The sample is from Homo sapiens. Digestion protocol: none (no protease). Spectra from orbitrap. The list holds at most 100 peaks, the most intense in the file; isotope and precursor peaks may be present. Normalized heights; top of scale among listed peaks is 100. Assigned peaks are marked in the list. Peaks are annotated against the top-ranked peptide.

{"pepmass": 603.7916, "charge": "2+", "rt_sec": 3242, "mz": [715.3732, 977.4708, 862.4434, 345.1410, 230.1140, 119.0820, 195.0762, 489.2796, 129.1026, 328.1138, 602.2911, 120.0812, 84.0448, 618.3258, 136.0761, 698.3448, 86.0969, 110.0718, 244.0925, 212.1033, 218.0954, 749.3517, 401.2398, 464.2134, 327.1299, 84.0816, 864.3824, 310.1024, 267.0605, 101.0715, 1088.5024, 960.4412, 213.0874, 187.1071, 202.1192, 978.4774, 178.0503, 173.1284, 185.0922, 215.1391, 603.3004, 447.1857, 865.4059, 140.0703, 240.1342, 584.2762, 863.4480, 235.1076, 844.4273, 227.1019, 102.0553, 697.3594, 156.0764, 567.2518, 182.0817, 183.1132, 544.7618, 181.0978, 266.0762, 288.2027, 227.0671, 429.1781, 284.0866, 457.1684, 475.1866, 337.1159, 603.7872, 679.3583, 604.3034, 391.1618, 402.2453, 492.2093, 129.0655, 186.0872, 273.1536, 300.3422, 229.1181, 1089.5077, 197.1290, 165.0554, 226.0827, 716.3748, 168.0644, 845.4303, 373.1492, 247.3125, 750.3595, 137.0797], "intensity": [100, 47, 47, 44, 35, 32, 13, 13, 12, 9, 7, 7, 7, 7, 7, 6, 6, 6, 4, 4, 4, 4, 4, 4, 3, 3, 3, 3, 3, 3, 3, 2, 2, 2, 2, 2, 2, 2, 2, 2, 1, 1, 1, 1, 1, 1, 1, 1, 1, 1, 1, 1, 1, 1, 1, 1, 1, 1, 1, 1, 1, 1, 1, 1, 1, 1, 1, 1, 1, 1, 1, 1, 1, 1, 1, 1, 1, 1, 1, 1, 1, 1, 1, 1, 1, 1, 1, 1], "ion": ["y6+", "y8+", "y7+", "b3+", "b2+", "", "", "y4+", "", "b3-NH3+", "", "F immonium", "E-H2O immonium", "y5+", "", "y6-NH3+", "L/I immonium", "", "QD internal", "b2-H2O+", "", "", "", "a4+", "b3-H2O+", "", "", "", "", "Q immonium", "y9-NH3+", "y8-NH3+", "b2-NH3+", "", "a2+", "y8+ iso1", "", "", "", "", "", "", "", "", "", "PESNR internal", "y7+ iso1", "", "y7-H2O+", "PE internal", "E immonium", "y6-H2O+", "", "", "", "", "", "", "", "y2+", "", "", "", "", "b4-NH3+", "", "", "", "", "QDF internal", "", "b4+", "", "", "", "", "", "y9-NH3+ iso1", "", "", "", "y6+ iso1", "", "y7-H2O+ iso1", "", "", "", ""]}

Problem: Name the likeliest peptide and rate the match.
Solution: TQDFPESNRL (99%)

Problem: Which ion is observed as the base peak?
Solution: It is y6+ at m/z 715.3732: the last 6 residues (PESNRL), charge 1+.

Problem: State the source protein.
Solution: Fidgetin-like protein 1 (FIGNL1, Q6PIW4), residues 173 to 182.

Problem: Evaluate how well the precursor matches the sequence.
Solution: The error is +0.8 ppm relative to the theoretical m/z of 603.7911.